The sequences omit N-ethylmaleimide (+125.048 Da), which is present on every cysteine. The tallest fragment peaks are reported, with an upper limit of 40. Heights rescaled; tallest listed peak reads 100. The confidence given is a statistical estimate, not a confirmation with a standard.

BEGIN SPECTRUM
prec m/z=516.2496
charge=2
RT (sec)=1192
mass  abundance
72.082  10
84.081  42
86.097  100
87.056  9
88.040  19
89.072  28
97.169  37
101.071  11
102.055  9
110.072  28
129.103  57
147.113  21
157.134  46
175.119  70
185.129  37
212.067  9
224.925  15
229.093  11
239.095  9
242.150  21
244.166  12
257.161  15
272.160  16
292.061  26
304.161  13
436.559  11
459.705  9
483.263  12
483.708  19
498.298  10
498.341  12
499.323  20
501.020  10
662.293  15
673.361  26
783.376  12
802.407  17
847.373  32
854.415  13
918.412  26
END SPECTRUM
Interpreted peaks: {"175.119": "y(1) +R", "662.293": "y(5)", "847.373": "y(7) +GQ", "918.412": "y(8) +A", "459.705": "y(8)(2+)", "185.129": "b(2) +IA", "242.150": "b(3) +G", "783.376": "y(7)-CH4SO", "854.415": "y(8)-CH4SO", "157.134": "a(2)", "86.097": "Imm-L/I", "88.040": "Imm-D", "101.071": "Imm-Q"}
Peptide candidates:
1. IAGQM(+15.99)PQDR: high
Calculated mass: 1030.4866 Da
Error: -1.9 ppm
Neutral mass: 1030.485 Da
Order taken from the database: M5-D8

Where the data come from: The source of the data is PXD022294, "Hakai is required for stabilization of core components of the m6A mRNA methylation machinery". The sample material stems from Drosophila melanogaster. The sample: strain: S2R+; material: cells; genotype: control knockdown (lacZ dsRNA). Cleaved with trypsin. Which instrument and fragmentation? Q Exactive Plus and HCD.